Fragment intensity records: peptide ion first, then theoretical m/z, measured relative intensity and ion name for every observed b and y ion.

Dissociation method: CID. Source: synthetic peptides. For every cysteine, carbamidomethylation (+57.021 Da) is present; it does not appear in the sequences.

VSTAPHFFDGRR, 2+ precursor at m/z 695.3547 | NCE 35
  (288.1554 2) [b_3]
  (297.1557 1) [b_6^2]
  (331.2201 4) [y_2]
  (359.1925 7) [b_4]
  (388.2415 70) [y_3]
  (399.2063 2) [y_6^2]
  (444.2242 1) [b_8^2]
  (456.2453 2) [b_5]
  (467.7357 5) [y_7^2]
  (503.2685 5) [y_4]
  (516.2621 62) [y_8^2]
  (530.2484 5) [b_10^2]
  (551.7807 19) [y_9^2]
  (593.3042 43) [b_6]
  (602.3045 23) [y_10^2]
  (608.2989 6) [b_11^2]
  (645.8206 19) [y_11^2]
  (650.3369 9) [y_5]
  (740.3726 10) [b_7]
  (797.4053 4) [y_6]
  (887.4410 7) [b_8]
  (934.4642 1) [y_7]
  (1002.4680 100) [b_9]
  (1031.5170 3) [y_8]
  (1059.4894 2) [b_10]
  (1102.5541 1) [y_9]
  (1215.5906 43) [b_11]

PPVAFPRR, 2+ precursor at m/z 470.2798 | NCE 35
  (175.1190 23) [y_1]
  (195.1128 2) [b_2]
  (288.1743 1) [y_4^2]
  (294.1812 7) [b_3]
  (331.2201 1) [y_2]
  (365.2183 7) [b_4]
  (373.2270 10) [y_6^2]
  (383.2239 3) [b_7^2]
  (421.7534 100) [y_7^2]
  (428.2728 14) [y_3]
  (512.2867 9) [b_5]
  (575.3412 7) [y_4]
  (609.3395 2) [b_6]
  (646.3784 8) [y_5]
  (745.4468 7) [y_6]
  (765.4406 33) [b_7]
  (842.4995 6) [y_7]

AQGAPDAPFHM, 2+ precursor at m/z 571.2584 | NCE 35
  (200.1030 8) [b_2]
  (257.1244 10) [b_3]
  (287.1172 1) [y_2]
  (328.1616 27) [b_4]
  (359.1549 1) [y_6^2]
  (407.6812 3) [y_7^2]
  (425.2143 1) [b_5]
  (434.1856 1) [y_3]
  (443.1998 1) [y_8^2]
  (471.7105 1) [y_9^2]
  (496.7329 5) [b_10^2]
  (531.2384 13) [y_4]
  (535.7398 2) [y_10^2]
  (540.2413 4) [b_6]
  (602.2755 6) [y_5]
  (611.2784 7) [b_7]
  (708.3311 1) [b_8]
  (717.3025 2) [y_6]
  (814.3552 100) [y_7]
  (855.3995 1) [b_9]
  (885.3923 3) [y_8]
  (942.4138 38) [y_9]
  (992.4584 1) [b_10]
  (1070.4724 1) [y_10]

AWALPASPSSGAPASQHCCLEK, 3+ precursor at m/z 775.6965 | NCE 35
  (258.1237 40) [b_2]
  (275.1387 1) [y_4^2]
  (329.1608 100) [b_3]
  (355.1540 3) [y_5^2]
  (389.2395 2) [y_3]
  (423.6835 1) [y_6^2]
  (442.2449 77) [b_4]
  (531.2288 1) [y_8^2]
  (539.2977 3) [b_5]
  (549.2701 1) [y_4]
  (566.7473 1) [y_9^2]
  (610.3348 6) [b_6]
  (615.2737 4) [y_10^2]
  (650.7923 2) [y_11^2]
  (679.3030 4) [y_12^2]
  (697.3668 10) [b_7]
  (709.3008 6) [y_5]
  (722.8190 2) [y_13^2]
  (794.4196 1) [b_8]
  (814.8614 34) [y_15^2]
  (846.3597 2) [y_6]
  (858.3774 23) [y_16^2]
  (881.4516 1) [b_9]
  (888.9097 1) [b_18^2]
  (893.8960 20) [y_17^2]
  (968.4836 1) [b_10]
  (968.9250 1) [b_19^2]
  (974.4183 3) [y_7]
  (1061.4503 1) [y_8]
  (1096.5422 1) [b_12]
  (1127.5226 1) [y_21^2]
  (1132.4874 1) [y_9]
  (1193.5950 1) [b_13]
  (1229.5402 2) [y_10]
  (1264.6321 1) [b_14]
  (1351.6641 1) [b_15]
  (1357.5988 1) [y_12]
  (1444.6307 1) [y_13]

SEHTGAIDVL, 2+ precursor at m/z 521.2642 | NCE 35
  (217.0819 1) [b_2]
  (231.1703 6) [y_2]
  (292.1272 1) [b_6^2]
  (346.1973 5) [y_3]
  (348.6692 1) [b_7^2]
  (354.1408 1) [b_3]
  (406.1827 7) [b_8^2]
  (413.2269 1) [y_8^2]
  (455.1885 2) [b_4]
  (455.7169 100) [b_9^2]
  (459.2813 2) [y_4]
  (512.2100 18) [b_5]
  (530.3184 1) [y_5]
  (583.2471 3) [b_6]
  (587.3399 1) [y_6]
  (688.3876 1) [y_7]
  (696.3311 17) [b_7]
  (811.3581 21) [b_8]
  (825.4465 1) [y_8]
  (910.4265 28) [b_9]

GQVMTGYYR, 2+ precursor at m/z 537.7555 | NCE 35
  (175.1190 2) [y_1]
  (186.0873 39) [b_2]
  (279.6372 1) [y_4^2]
  (285.1557 36) [b_3]
  (330.1610 1) [y_5^2]
  (338.1823 13) [y_2]
  (395.6812 1) [y_6^2]
  (416.1962 19) [b_4]
  (445.2155 7) [y_7^2]
  (501.2456 11) [y_3]
  (517.2439 22) [b_5]
  (558.2671 41) [y_4]
  (574.2654 4) [b_6]
  (659.3148 51) [y_5]
  (737.3287 8) [b_7]
  (790.3552 100) [y_6]
  (889.4236 73) [y_7]
  (900.3920 5) [b_8]

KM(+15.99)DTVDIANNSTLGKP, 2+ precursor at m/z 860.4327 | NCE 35
  (244.1656 1) [y_2]
  (276.1376 2) [b_2]
  (301.1870 5) [y_3]
  (391.1646 5) [b_3]
  (414.2711 5) [y_4]
  (451.2405 1) [y_9^2]
  (492.2122 3) [b_4]
  (502.7395 1) [b_9^2]
  (515.3188 5) [y_5]
  (559.7610 2) [b_10^2]
  (565.2960 3) [y_11^2]
  (591.2807 17) [b_5]
  (602.3508 7) [y_6]
  (603.2770 5) [b_11^2]
  (653.8008 9) [b_12^2]
  (665.3541 3) [y_13^2]
  (706.3076 43) [b_6]
  (710.3428 7) [b_13^2]
  (716.3937 9) [y_7]
  (722.8676 1) [y_14^2]
  (738.8536 7) [b_14^2]
  (796.3853 16) [y_15^2]
  (802.9011 100) [b_15^2]
  (819.3917 79) [b_7]
  (830.4366 23) [y_8]
  (890.4288 23) [b_8]
  (901.4738 35) [y_9]
  (1004.4717 11) [b_9]
  (1014.5579 52) [y_10]
  (1118.5146 11) [b_10]
  (1129.5848 28) [y_11]
  (1205.5466 6) [b_11]
  (1228.6532 8) [y_12]
  (1306.5944 26) [b_12]
  (1329.7009 11) [y_13]
  (1419.6785 39) [b_13]
  (1444.7278 11) [y_14]
  (1476.6998 26) [b_14]
  (1591.7632 5) [y_15]
  (1604.7948 1) [b_15]

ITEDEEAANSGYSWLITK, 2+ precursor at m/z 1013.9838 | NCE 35
  (344.1816 1) [b_3]
  (361.2445 13) [y_3]
  (459.2086 6) [b_4]
  (474.3286 19) [y_4]
  (584.8035 1) [y_10^2]
  (588.2512 4) [b_5]
  (660.4079 19) [y_5]
  (717.2938 9) [b_6]
  (720.3619 1) [y_13^2]
  (747.4399 54) [y_6]
  (784.8832 2) [y_14^2]
  (788.3309 18) [b_7]
  (842.3967 3) [y_15^2]
  (859.3680 30) [b_8]
  (906.9180 4) [y_16^2]
  (910.5033 18) [y_7]
  (957.4418 3) [y_17^2]
  (967.5247 58) [y_8]
  (973.4109 24) [b_9]
  (1054.5568 66) [y_9]
  (1060.4429 19) [b_10]
  (1117.4644 3) [b_11]
  (1168.5997 100) [y_10]
  (1239.6368 83) [y_11]
  (1280.5277 19) [b_12]
  (1310.6740 55) [y_12]
  (1367.5597 9) [b_13]
  (1439.7166 26) [y_13]
  (1553.6390 14) [b_14]
  (1568.7592 9) [y_14]
  (1666.7231 22) [b_15]
  (1683.7860 7) [y_15]
  (1779.8071 42) [b_16]
  (1812.8286 1) [y_16]
  (1880.8549 6) [b_17]

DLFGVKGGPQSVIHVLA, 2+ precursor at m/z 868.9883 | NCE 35
  (302.2074 1) [y_3]
  (376.1867 2) [b_3]
  (433.2082 6) [b_4]
  (436.2372 1) [b_9^2]
  (439.2664 7) [y_4]
  (482.2847 1) [y_9^2]
  (500.2665 1) [b_10^2]
  (532.2766 9) [b_5]
  (539.3062 1) [y_11^2]
  (543.7825 1) [b_11^2]
  (552.3504 3) [y_5]
  (593.3168 2) [b_12^2]
  (603.3537 1) [y_12^2]
  (649.8588 2) [b_13^2]
  (651.4188 1) [y_6]
  (652.8879 1) [y_13^2]
  (660.3715 3) [b_6]
  (681.3986 3) [y_14^2]
  (717.3930 3) [b_7]
  (718.3882 78) [b_14^2]
  (738.4509 2) [y_7]
  (754.9328 7) [y_15^2]
  (767.9225 100) [b_15^2]
  (774.4145 4) [b_8]
  (811.4749 10) [y_16^2]
  (824.4645 53) [b_16^2]
  (871.4672 1) [b_9]
  (963.5622 2) [y_9]
  (999.5258 3) [b_10]
  (1020.5837 2) [y_10]
  (1077.6051 12) [y_11]
  (1086.5579 1) [b_11]
  (1185.6262 7) [b_12]
  (1205.7001 7) [y_12]
  (1298.7103 24) [b_13]
  (1304.7686 1) [y_13]
  (1361.7899 1) [y_14]
  (1435.7692 1) [b_14]
  (1508.8584 1) [y_15]
  (1534.8376 1) [b_15]
  (1647.9218 1) [b_16]

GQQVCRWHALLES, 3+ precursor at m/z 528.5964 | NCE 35
  (186.0873 1) [b_2]
  (235.0925 2) [y_2]
  (314.1459 1) [b_3]
  (348.1765 1) [y_3]
  (365.1767 1) [b_6^2]
  (413.2143 3) [b_4]
  (428.2216 2) [y_7^2]
  (458.2163 3) [b_7^2]
  (461.2606 2) [y_4]
  (506.2722 4) [y_8^2]
  (526.7458 1) [b_8^2]
  (532.2977 1) [y_5]
  (562.2643 1) [b_9^2]
  (573.2449 1) [b_5]
  (586.2875 1) [y_9^2]
  (618.8064 15) [b_10^2]
  (635.8217 2) [y_10^2]
  (669.3566 2) [y_6]
  (675.3484 41) [b_11^2]
  (699.8510 5) [y_11^2]
  (729.3461 1) [b_6]
  (739.8697 100) [b_12^2]
  (855.4359 1) [y_7]
  (915.4254 1) [b_7]
  (1052.4843 1) [b_8]
  (1171.5677 1) [y_9]
  (1270.6361 1) [y_10]

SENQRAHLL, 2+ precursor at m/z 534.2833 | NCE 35
  (217.0819 2) [b_2]
  (227.1446 1) [y_4^2]
  (245.1860 6) [y_2]
  (305.1952 1) [y_5^2]
  (331.1248 1) [b_3]
  (343.6645 1) [b_6^2]
  (382.2449 6) [y_3]
  (412.1939 43) [b_7^2]
  (426.2459 17) [y_7^2]
  (453.2820 3) [y_4]
  (468.7359 100) [b_8^2]
  (490.7672 2) [y_8^2]
  (609.3831 2) [y_5]
  (615.2845 4) [b_5]
  (686.3217 7) [b_6]
  (737.4417 2) [y_6]
  (823.3806 18) [b_7]
  (851.4846 4) [y_7]
  (936.4646 1) [b_8]

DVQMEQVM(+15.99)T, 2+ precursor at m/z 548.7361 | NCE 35
  (215.1026 34) [b_2]
  (267.1009 24) [y_2]
  (343.1612 39) [b_3]
  (366.1693 50) [y_3]
  (474.2017 83) [b_4]
  (494.2279 63) [y_4]
  (603.2443 73) [b_5]
  (623.2705 28) [y_5]
  (731.3029 51) [b_6]
  (754.3110 100) [y_6]
  (830.3713 44) [b_7]
  (882.3696 14) [y_7]
  (977.4067 34) [b_8]

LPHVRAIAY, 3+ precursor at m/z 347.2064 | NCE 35
  (174.6051 1) [b_3^2]
  (182.0812 17) [y_1]
  (211.1441 1) [b_2]
  (224.1394 1) [b_4^2]
  (253.1183 3) [y_2]
  (302.1899 1) [b_5^2]
  (337.7085 1) [b_6^2]
  (366.2024 1) [y_3]
  (394.2505 8) [b_7^2]
  (429.7690 100) [b_8^2]
  (437.2395 1) [y_4]
  (447.2714 1) [b_4]
  (463.7640 7) [y_8^2]
  (593.3406 1) [y_5]
  (603.3726 1) [b_5]
  (674.4097 1) [b_6]
  (692.4090 1) [y_6]

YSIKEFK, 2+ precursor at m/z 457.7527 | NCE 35
  (147.1128 5) [y_1]
  (251.1026 12) [b_2]
  (276.1630 10) [y_4^2]
  (294.1812 100) [y_2]
  (311.1658 1) [b_5^2]
  (332.7050 4) [y_5^2]
  (364.1867 1) [b_3]
  (376.2211 12) [y_6^2]
  (384.7000 1) [b_6^2]
  (423.2238 7) [y_3]
  (492.2816 13) [b_4]
  (551.3188 18) [y_4]
  (621.3243 86) [b_5]
  (664.4028 31) [y_5]
  (751.4349 17) [y_6]
  (768.3926 11) [b_6]